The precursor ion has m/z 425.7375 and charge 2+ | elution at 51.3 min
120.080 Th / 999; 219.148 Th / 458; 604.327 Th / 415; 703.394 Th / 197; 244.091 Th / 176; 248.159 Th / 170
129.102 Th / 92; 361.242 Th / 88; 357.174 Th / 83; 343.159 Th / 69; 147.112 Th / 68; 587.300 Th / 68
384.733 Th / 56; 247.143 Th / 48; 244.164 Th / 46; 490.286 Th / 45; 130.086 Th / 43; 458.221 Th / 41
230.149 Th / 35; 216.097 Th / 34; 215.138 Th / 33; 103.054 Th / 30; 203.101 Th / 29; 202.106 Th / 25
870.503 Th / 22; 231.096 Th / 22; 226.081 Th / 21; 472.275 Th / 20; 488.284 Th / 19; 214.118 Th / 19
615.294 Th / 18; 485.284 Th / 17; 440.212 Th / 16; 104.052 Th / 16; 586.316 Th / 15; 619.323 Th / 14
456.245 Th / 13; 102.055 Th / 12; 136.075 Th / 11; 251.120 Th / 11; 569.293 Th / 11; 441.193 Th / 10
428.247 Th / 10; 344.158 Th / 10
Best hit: FVNEITK
Probability correct: 99%
Modifications: none; Formula: C39H63N9O12; Theoretical neutral mass: 849.4596 Da; Error: +1.0 ppm; Matched intensity: 90%; Backbone bonds with an ion: 6 of 6; Protein match: HPr family phosphocarrier protein (GXM18_20570, A0ABX6JC16); Taxon: Blautia producta; Measured neutral mass: 849.460 Da; Specificity: one end was not made by the enzyme; Order not fixed by the main ion series: none
Fragment annotation: y1 = 147.112, y2 = 248.159, y3 = 361.242, y4 = 490.286, y5 = 604.327, y6 = 703.394, b2 = 247.143, y1-H2O = 129.102, y1-NH3 = 130.086, y2-H2O = 230.149, y4-H2O = 472.275, y5-H2O = 586.316, y5-NH3 = 587.300, b3-NH3 = 344.158, a2 = 219.148, int(VN) = 214.118, int(IT) = 215.138, int(NE-CO) = 216.097, int(NE-H2O) = 226.081, int(NE) = 244.091, int(VNE) = 343.159, int(NEI) = 357.174, int(VNEI) = 456.245, int(NEIT) = 458.221, imm. E = 102.055, imm. F = 120.080

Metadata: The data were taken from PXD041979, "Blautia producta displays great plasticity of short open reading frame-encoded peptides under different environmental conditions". The origin of the sample is Blautia producta ATCC 27340 = DSM 2950. Experimental condition: strain: DSM 2950; genome: CP039126; material: cells; time: exponential phase; medium: YCFA; extract: low-molecular-weight fraction, basic depletion (ACN/TEAB). Proteins were proteolysed with trypsin. Tandem mass spectra were obtained by HCD.